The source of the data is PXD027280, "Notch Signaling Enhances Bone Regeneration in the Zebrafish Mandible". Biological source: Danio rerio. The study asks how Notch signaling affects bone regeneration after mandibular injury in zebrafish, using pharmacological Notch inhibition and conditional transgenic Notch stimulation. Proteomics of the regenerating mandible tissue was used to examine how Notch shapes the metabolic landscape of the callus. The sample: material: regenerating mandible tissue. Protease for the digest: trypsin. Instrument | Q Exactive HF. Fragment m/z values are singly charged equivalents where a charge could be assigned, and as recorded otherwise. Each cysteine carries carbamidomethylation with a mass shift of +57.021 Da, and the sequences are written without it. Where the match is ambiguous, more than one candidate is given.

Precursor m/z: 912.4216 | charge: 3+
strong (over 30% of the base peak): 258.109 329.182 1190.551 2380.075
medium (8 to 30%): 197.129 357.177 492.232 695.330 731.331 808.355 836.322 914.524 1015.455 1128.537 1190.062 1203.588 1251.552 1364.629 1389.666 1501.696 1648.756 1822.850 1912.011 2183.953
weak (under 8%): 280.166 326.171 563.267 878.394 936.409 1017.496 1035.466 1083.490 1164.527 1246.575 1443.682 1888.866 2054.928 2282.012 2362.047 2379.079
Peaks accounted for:
492.23: y4
563.27: y5 +A
808.36: y7 +NM
936.41: y8 +Q
1035.47: y9 +V
1164.53: y10 +E
1251.55: y11 +S
1364.63: y12 +L
1501.70: y13 +H
1648.76: y14 +F
2282.01: y19
2379.08: y20 +P
1190.06: y20 2+
258.11: b3 +AAD
357.18: b4 +V
1888.87: y16-H2O
1083.49: y18-NH3 2+
2362.05: y20-NH3
329.18: a4
197.13: int(VP)
326.17: int(PVE)
Candidate peptides:
1. AADVPVEFEEFHLSEVQNMASEEK [99%]
Mods: none | Theoretical neutral mass: 2734.2432 Da | Matched intensity: 52% | Protein: Isocitrate dehydrogenase [NAD] subunit, mitochondrial (idh3b, A0A2R8QPC9) | Residues: 74-97 | Species: Danio rerio | Neutral mass: 2734.243 Da